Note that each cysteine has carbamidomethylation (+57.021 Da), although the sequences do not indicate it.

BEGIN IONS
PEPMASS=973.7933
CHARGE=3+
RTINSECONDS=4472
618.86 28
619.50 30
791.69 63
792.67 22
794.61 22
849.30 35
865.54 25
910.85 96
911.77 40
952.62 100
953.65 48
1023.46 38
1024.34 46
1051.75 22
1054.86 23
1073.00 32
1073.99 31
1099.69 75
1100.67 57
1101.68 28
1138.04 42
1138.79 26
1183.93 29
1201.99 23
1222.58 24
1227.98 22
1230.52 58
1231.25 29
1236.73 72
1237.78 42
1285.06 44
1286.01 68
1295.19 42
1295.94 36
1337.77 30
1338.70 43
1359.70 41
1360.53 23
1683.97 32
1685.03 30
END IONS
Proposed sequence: GFGFIEREN(+0.98)GDDVFVHFSAIQSDGFK [50%]; alternatively anything else [50%]
Observed mass: 2918.358 Da
Marked peaks: y11(2+) 618.86, y14(2+) 791.69, y7 794.61, y15(2+) 849.30, y8 865.54, b16(2+) 910.85, y9 952.62, y9 13C 953.65, b9 1051.75, b19-H2O(2+) 1054.86, y10 1099.69, y10 13C 1100.67, b21(2+) 1183.93, b22(2+) 1227.98, y11 1236.73, y11 13C 1237.78, b23(2+) 1285.06, b12 1338.70, b15 1683.97, b15 13C 1685.03

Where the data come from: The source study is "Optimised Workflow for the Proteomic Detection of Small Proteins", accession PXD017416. The sample is from Bacillus subtilis subsp. subtilis str. 168. Sample details: strain: 168 trp+; material: cells (intracellular proteins); extract: Lys-C digest; method: LTQ Orbitrap Elite, CID. Which fragmentation method? CID. Fragment masses are of low resolution, good to about 0.5 m/z.